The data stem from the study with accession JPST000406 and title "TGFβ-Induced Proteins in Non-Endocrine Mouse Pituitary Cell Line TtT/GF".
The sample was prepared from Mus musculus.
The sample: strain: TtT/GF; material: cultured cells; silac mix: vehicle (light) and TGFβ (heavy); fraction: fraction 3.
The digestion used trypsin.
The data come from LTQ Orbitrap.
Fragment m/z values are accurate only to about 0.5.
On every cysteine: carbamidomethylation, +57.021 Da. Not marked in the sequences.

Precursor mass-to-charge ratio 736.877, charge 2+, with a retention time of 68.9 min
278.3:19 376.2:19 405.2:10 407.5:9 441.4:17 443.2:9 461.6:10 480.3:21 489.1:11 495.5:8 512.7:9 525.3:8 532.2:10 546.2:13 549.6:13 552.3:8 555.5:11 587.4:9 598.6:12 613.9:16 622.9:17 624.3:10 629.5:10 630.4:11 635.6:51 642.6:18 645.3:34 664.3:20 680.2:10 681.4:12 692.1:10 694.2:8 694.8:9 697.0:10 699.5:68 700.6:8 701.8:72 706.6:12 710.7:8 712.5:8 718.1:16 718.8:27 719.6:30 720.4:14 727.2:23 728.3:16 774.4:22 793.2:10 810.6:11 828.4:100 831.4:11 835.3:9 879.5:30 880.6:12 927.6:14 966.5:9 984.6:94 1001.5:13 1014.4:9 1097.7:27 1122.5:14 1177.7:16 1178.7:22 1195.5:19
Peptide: LDFIGVEGSNYPR(+6) [high, 99%]
Modified residues: a heavy SILAC label on R13 | Matched intensity: 47% | Cleavages seen: 10 of 12 | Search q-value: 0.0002 | From protein: Ubiquitin-associated protein 2-like (Ubap2l, Q80X50) | Residues: 236-248 | Organism: Mus musculus
Interpreted peaks: 828.4 -> y7; 984.6 -> y9; 699.5 -> y6; 645.3 -> b6; 1097.7 -> y10; 774.4 -> b7; 1178.7 -> b11-NH3; 1195.5 -> b11; 278.3 -> y2; 376.2 -> b3; 642.6 -> y5; 622.9 -> y11++; 441.4 -> y3; 927.6 -> y8; 549.6 -> y10++; 546.2 -> b5; 681.4 -> y6-H2O; 555.5 -> y4; 831.4 -> b8; 624.3 -> y5-H2O; 966.5 -> y9-H2O; 700.6 -> y6 isotope